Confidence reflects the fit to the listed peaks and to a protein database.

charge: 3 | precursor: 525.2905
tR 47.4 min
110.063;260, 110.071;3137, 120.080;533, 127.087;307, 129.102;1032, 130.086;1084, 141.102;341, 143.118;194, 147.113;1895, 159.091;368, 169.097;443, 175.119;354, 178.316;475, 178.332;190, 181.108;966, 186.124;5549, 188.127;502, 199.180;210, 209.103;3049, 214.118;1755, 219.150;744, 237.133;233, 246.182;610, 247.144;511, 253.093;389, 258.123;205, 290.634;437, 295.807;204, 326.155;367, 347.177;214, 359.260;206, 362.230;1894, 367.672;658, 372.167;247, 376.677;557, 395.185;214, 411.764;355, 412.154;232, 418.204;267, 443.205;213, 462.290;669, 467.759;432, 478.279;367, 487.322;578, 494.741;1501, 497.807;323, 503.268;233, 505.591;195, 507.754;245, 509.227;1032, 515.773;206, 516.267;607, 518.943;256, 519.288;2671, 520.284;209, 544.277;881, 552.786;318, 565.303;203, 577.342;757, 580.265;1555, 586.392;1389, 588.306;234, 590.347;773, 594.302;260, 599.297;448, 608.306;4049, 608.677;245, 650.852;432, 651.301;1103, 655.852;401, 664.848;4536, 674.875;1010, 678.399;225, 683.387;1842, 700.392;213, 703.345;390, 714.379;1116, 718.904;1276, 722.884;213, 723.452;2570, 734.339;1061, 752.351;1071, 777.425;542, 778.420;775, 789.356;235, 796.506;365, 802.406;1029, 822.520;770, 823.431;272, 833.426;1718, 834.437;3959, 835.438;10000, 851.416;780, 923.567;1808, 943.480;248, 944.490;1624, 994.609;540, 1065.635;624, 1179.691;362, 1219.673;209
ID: HAWNAATVHVQLVK
Chance of being right: 0.99
Modifications: none; Elemental formula: C72H112N22O18; Error: -1.8 ppm; Explained intensity: 57%; Backbone bonds with an ion: 13 of 13; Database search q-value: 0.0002; Measured neutral mass: 1572.850 Da; Residues whose order the peaks leave open: none
Interpreted peaks:
- 147.11: y1
- 246.18: y2
- 487.32: y4
- 586.39: y5
- 723.45: y6
- 362.23: y6(2+)
- 822.52: y7
- 411.76: y7(2+)
- 923.57: y8
- 462.29: y8(2+)
- 994.61: y9
- 497.81: y9(2+)
- 1065.64: y10
- 1179.69: y11
- 590.35: y11(2+)
- 683.39: y12(2+)
- 718.90: y13(2+)
- 209.10: b2
- 395.19: b3
- 509.23: b4
- 580.27: b5
- 290.63: b5(2+)
- 651.30: b6
- 326.16: b6(2+)
- 752.35: b7
- 376.68: b7(2+)
- 851.42: b8
- 494.74: b9(2+)
- 544.28: b10(2+)
- 608.31: b11(2+)
- 664.85: b12(2+)
- 714.38: b13(2+)
- 129.10: y1-H2O
- 130.09: y1-NH3
- 674.88: y12-NH3(2+)
- 734.34: b7-H2O
- 367.67: b7-H2O(2+)
- 599.30: b11-H2O(2+)
- 181.11: a2
- 519.29: precursor-H2O(3+)
- 237.13: internal-VH
- 258.12: internal-AW
- 372.17: internal-AWN
- 443.21: internal-AWNA
- 478.28: internal-HVQL
- 110.07: H immonium
- 159.09: W immonium

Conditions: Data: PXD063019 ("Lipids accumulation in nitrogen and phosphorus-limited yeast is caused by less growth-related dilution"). Organisms in this study: Yarrowia lipolytica and Rhodotorula toruloides. Sample conditions: strain: IFO0880; material: cells; method: label-free data-dependent acquisition, Orbitrap Fusion Lumos. Proteins were digested with trypsin. Ion dissociation was performed by HCD.